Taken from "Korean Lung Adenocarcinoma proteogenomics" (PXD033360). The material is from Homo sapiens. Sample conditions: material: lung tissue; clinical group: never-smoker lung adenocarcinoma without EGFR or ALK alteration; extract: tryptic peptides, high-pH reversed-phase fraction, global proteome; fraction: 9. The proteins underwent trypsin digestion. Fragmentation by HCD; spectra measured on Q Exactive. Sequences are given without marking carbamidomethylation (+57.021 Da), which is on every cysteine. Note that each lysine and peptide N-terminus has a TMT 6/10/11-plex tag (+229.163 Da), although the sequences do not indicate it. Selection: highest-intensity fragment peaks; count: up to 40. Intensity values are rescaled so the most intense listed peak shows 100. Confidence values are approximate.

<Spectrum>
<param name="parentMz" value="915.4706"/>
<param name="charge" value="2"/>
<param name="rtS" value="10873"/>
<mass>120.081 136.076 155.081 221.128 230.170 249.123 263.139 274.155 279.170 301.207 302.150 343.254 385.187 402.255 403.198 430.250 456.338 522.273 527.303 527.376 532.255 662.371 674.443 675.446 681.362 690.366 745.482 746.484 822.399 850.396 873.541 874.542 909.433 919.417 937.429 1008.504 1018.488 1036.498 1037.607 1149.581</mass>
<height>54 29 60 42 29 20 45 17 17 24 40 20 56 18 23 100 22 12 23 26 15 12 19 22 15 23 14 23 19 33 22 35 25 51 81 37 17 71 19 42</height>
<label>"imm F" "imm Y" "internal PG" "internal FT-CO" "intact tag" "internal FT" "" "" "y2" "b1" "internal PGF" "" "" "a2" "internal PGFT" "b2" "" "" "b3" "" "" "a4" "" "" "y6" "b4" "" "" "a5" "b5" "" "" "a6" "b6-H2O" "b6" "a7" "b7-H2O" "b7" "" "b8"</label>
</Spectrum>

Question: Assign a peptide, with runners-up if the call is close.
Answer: AEPYCSVLPGFTFI
ID confidence: secure
Lower-ranked matches: n/a

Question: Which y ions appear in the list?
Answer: y2 and y6.

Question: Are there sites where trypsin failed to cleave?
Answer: Missed sites: 0.

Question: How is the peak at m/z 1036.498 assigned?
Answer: m/z 1036.498 is identified as b7, representing the first 7 residues (AEPYCSV), charge 1+.